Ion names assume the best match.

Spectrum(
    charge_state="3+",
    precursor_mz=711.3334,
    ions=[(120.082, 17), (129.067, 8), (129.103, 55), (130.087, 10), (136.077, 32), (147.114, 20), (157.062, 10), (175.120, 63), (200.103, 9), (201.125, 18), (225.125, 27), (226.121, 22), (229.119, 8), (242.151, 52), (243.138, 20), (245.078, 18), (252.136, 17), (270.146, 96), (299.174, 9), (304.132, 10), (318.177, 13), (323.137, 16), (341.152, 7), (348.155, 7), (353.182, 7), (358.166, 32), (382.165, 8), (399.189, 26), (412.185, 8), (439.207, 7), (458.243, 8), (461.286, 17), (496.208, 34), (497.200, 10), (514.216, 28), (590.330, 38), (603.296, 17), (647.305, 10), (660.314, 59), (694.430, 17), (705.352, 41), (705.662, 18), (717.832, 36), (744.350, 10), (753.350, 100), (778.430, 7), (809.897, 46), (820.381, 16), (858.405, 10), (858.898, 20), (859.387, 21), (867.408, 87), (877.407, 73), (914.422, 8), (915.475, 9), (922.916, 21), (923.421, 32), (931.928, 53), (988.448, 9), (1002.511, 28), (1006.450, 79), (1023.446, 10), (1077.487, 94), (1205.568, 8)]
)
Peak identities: y1 +R (175.120), y4 +SAK (461.286), y5 +E (590.330), y6 +D (705.352), y6(2+) (353.182), y7 +D (820.381), y8 +G (877.407), y8(2+) (439.207), y9 +E (1006.450), y10 +A (1077.487), y11(2+) +K (603.296), y12(2+) +N (660.314), y13(2+) +D (717.832), y14(2+) +A (753.350), y15(2+) +I (809.897), y16(2+) +D (867.408), y17(2+) +E (931.928), b1 +(fo)-Q (157.062), b2 +L (270.146), b3 +E (399.189), b4 +D (514.216), y9-H2O (988.448), y14-H2O(2+) (744.350), y16-H2O(2+) (858.405), y16-NH3(2+) (858.898), y17-H2O(2+) (922.916), y17-NH3(2+) (923.421), b2-H2O (252.136), b3-NH3 (382.165), b4-H2O (496.208), a1 (129.067), a2 (242.151), precursor-NH3(3+) (705.662), DI-CO internal (201.125), DI internal (229.119), ED internal (245.078), LED internal (358.166)
Proposed sequence: (fo)-QLEDIADNKAEGDDESAKR [0.75]
Precursor neutral mass: 2130.978 Da

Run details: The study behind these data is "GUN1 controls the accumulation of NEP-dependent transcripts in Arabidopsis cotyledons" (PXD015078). Sample origin: Arabidopsis thaliana. Recorded for this sample: strain: Col-0; genotype: wild type; material: seedlings (cotyledons); treatment: lincomycin; time: 6 days after sowing; extract: soluble protein fraction. Digested with trypsin. The data come from Q Exactive.